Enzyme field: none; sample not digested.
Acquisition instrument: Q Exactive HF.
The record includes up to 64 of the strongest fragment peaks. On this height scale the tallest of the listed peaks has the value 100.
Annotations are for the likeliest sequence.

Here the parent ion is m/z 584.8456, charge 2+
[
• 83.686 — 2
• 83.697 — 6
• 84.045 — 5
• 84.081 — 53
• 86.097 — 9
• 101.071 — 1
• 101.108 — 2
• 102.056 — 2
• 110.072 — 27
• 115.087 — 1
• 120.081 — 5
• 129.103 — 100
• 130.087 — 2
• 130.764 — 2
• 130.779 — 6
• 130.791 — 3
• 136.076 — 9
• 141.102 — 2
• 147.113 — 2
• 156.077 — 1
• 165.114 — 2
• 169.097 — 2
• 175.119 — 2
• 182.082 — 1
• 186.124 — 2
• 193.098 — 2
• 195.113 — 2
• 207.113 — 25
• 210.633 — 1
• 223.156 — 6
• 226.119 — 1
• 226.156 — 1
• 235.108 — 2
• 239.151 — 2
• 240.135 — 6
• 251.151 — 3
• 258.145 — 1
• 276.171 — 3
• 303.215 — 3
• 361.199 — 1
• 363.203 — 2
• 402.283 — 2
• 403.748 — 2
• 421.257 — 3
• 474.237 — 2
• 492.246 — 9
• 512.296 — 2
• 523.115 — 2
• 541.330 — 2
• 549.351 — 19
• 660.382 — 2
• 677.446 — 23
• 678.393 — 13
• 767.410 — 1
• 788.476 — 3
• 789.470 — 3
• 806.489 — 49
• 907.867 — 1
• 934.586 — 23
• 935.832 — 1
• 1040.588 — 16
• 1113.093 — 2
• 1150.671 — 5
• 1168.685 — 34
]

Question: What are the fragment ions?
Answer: y1 = 147.113, y2 = 303.215, y3 = 402.283, y4 = 549.351, y5 = 677.446, y6 = 806.489, y6++ = 403.748, y7 = 934.586, y8++ = 541.330, b2 = 235.108, b3 = 363.203, b4 = 492.246, b6 = 767.410, y1-H2O = 129.103, y1-NH3 = 130.087, y6-H2O = 788.476, y6-NH3 = 789.470, b4-H2O = 474.237, a2 = 207.113, p = 1168.685, Imm-E-H2O = 84.045, Imm-K-NH3 = 84.081, Imm-K = 101.108, Imm-E = 102.056, Imm-F = 120.081

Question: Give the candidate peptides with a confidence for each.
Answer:
1. SFKEKFVRK - confident, 99%

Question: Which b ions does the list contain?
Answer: b2, b3, b4 and b6.